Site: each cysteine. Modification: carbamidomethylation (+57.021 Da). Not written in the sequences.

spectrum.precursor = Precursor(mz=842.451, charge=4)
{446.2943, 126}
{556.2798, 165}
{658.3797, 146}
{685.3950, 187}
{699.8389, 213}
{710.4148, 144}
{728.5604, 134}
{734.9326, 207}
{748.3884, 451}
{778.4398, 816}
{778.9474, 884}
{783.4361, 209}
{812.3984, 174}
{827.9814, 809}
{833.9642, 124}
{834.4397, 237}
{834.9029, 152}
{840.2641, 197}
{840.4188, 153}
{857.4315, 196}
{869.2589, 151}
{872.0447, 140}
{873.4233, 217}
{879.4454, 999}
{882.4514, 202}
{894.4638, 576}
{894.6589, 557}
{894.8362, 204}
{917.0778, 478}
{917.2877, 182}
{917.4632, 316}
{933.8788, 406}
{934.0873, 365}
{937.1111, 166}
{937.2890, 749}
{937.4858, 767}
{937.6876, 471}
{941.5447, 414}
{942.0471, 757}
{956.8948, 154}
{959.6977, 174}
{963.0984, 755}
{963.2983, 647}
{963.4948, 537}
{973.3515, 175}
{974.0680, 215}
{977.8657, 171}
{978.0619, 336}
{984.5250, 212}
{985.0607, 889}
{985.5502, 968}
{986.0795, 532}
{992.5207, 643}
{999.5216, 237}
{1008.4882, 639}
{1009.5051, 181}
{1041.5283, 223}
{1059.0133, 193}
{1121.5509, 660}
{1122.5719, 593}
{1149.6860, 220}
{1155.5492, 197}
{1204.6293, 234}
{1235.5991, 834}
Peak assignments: 446.29 -> y4; 658.38 -> y6; 685.40 -> y12 2+; 699.84 -> b11 2+; 734.93 -> y13 2+; 748.39 -> b6; 778.44 -> y14 2+; 778.95 -> y14 2+ M+1; 827.98 -> y15 2+; 879.45 -> b7; 941.54 -> y17 2+; 942.05 -> y17 2+ M+1; 985.06 -> y18 2+; 992.52 -> b8; 999.52 -> b17 2+; 1121.55 -> b9; 1149.69 -> y10; 1235.60 -> b10
Top hit: ITYRDVMLENYSNLVSVGYHIIKPDVISK
Est. probability: 0.99
Alternative assignments: none
Modified residues: none | Calculated mass: 3365.7693 Da | Protein match: Zinc finger protein 12 (ZNF12, P17014) | Species: Homo sapiens | Neutral mass: 3365.775 Da | Residues whose order the peaks leave open: I1-V6, N13-L14, G18-Y19, H20-K23, P24-D25, V26-K29

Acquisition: Sample origin: Homo sapiens. The sample: strain: U2OS; treatment: hydroxyurea; time: 2 h; extract: His10-SUMO-2 conjugate purification (denaturing). The digestion used trypsin. Fragmentation mode: HCD.